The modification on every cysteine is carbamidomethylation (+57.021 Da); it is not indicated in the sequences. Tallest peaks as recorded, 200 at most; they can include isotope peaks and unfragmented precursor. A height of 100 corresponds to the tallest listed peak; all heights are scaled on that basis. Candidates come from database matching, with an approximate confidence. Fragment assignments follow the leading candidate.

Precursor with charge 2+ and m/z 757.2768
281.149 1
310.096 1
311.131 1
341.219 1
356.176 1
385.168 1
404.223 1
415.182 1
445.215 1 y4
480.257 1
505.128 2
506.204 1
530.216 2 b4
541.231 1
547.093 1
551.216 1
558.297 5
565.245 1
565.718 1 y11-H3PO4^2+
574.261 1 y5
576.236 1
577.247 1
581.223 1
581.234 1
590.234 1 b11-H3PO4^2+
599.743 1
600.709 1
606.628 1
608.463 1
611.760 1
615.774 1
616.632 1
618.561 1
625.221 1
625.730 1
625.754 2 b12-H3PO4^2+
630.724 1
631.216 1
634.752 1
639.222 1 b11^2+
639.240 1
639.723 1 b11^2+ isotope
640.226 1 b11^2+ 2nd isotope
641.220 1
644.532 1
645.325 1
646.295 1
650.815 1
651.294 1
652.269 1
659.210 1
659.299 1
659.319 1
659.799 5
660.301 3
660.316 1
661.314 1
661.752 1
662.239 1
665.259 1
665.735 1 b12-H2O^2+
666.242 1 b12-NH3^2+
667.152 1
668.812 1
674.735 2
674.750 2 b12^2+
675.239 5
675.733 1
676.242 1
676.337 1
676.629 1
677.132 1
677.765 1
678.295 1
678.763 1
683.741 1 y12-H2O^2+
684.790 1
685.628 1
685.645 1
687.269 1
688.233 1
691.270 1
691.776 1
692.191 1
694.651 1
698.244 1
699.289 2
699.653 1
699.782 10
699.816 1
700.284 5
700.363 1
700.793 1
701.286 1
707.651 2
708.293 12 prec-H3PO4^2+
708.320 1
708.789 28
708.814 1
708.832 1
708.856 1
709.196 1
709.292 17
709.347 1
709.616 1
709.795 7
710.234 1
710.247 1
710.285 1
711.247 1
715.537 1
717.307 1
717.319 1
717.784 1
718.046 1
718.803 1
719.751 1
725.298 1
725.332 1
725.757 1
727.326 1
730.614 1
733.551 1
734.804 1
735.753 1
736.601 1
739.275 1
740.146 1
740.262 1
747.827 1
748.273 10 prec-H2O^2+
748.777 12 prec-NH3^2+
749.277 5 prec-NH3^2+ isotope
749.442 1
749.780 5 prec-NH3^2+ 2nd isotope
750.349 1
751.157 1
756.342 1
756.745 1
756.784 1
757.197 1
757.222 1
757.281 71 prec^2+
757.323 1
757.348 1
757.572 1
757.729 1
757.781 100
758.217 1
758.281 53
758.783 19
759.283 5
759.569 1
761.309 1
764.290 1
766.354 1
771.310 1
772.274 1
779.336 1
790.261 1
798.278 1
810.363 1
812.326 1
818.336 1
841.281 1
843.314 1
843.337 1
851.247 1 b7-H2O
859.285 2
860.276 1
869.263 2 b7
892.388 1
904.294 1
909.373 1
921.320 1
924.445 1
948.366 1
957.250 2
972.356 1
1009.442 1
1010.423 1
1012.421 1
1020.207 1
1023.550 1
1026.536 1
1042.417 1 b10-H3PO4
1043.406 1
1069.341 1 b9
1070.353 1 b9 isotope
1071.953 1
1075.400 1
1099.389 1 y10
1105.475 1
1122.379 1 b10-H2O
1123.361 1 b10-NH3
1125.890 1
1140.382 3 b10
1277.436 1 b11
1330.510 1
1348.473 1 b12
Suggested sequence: EREDS[+79.9663]GDAEAHAF (75%) / anything else (25%)
Precursor neutral mass: 1512.539 Da

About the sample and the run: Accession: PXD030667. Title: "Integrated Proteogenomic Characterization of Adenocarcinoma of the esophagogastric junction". Sample species: Homo sapiens. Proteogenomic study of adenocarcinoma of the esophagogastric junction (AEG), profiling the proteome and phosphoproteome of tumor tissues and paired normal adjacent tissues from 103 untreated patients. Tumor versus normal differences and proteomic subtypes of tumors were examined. The sample was digested using trypsin. The experiment used autoflex as its mass spectrometer.